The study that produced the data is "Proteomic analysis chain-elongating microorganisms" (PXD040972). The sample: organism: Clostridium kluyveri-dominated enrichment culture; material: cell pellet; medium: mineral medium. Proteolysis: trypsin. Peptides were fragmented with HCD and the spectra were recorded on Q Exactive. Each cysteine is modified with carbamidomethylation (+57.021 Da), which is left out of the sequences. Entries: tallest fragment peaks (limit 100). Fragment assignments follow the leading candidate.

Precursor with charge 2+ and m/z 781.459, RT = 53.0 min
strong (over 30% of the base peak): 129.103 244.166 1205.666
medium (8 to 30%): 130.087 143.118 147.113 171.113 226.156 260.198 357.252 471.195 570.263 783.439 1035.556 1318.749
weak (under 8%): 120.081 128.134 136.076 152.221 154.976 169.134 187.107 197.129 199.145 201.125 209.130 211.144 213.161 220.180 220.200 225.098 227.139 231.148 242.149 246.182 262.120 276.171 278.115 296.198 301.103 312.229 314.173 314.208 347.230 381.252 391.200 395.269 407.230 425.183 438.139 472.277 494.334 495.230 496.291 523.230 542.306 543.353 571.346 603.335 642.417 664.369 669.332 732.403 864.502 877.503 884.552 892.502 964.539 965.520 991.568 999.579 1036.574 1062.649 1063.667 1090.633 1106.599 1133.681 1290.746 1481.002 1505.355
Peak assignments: 147.113 (y1 +K), 244.166 (y2 +P), 357.252 (y3 +I), 472.277 (y4 +D), 571.346 (y5 +V), 171.113 (b2 +VA), 242.149 (b3 +A), 542.306 (b6 +SGR), 892.502 (b10), 991.568 (b11 +V), 496.291 (b11^2), 1090.633 (b12 +V), 1205.666 (b13 +D), 603.335 (b13^2), 1318.749 (b14 +I), 129.103 (y1-H2O), 130.087 (y1-NH3), 226.156 (y2-H2O), 227.139 (y2-NH3), 143.118 (a2), 864.502 (a10), 1062.649 (a12), 169.134 (internal-PV-CO), 197.129 (internal-PV), 199.145 (internal-VV), 211.144 (internal-IP), 296.198 (internal-PVV), 314.173 (internal-VVD), 395.269 (internal-PVVV)
Proposed peptides:
  VAASGRPGPVVVDIPK | 99%
Mods: none
Chemical formula: C70H120N20O20
Theoretical neutral mass: 1560.8988 Da
Intensity explained: 63%
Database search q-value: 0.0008
Neutral mass: 1560.903 Da